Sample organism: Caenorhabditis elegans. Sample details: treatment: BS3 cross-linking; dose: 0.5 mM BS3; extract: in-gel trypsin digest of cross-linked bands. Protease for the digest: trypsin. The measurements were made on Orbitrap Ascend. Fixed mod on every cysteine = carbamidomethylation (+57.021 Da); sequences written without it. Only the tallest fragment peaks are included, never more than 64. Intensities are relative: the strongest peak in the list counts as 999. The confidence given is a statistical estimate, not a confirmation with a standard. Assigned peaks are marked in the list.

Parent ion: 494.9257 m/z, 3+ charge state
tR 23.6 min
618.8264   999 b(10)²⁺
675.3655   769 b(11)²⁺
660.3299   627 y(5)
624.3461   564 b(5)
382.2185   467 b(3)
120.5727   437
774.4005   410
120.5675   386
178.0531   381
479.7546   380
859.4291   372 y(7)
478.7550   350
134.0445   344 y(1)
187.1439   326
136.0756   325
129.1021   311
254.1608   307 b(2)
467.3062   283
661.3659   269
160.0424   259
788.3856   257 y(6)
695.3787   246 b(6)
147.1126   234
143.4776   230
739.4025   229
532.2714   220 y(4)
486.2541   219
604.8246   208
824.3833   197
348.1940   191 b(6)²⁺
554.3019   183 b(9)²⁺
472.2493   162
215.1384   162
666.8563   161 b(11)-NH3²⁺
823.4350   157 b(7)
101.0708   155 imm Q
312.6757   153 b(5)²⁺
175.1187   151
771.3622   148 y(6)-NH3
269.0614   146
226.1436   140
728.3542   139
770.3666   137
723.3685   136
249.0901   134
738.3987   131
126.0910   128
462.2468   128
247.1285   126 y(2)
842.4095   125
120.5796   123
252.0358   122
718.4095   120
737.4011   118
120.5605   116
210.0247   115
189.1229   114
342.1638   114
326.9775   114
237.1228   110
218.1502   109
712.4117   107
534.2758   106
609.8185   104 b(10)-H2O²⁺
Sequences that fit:
1. RPQIEAQQRELD [confident]
Mods: none
Molecular formula: C61H103N21O22
Share of listed intensity explained: 43%
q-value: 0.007
Protein: Mitotic chromosome and X-chromosome-associated protein mix-1 (mix-1, Q09591)
Species: Caenorhabditis elegans
Measured neutral mass: 1481.755 Da
Order not shown by the fragments: R1-P2, I4-E5